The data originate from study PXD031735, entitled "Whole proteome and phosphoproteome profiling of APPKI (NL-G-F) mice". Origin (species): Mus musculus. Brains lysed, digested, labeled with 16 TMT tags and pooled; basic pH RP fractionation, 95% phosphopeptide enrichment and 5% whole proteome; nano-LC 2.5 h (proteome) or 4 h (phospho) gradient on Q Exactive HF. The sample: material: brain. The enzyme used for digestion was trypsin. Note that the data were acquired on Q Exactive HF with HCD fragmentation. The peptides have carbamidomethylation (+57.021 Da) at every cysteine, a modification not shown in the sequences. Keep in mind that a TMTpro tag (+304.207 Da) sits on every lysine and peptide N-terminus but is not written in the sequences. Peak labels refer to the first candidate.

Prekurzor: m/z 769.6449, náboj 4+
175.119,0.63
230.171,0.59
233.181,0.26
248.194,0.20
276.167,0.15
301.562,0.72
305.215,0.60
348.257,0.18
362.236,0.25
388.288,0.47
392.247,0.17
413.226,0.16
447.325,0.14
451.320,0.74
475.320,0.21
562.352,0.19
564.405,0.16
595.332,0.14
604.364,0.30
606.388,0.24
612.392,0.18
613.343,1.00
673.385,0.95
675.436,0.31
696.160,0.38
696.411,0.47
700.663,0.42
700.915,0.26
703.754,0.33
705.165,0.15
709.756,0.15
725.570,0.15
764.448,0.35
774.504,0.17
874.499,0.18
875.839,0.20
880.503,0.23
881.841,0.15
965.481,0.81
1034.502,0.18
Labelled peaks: 175.119 [y1]; 276.167 [y2]; 413.226 [y3]; 613.343 [y5]; 362.236 [b1]; 475.320 [b2]; 604.364 [b3]; 595.332 [y5-H2O]; 965.481 [y9-H3PO4]; 673.385 [b4-H3PO4]; 447.325 [a2]; 305.215 [tag ion]
Putative IDs:
  GLES[+79.9663]PLKKS[+79.9663]PS[+79.9663]ADSIHTR (75%)
  GLES[+79.9663]PLKKS[+79.9663]PSADS[+79.9663]IHTR (20%)
From protein: Phosphatidylinositide phosphatase SAC2 (Inpp5f, Q8CDA1); Residues: 933-950; Organism: Mus musculus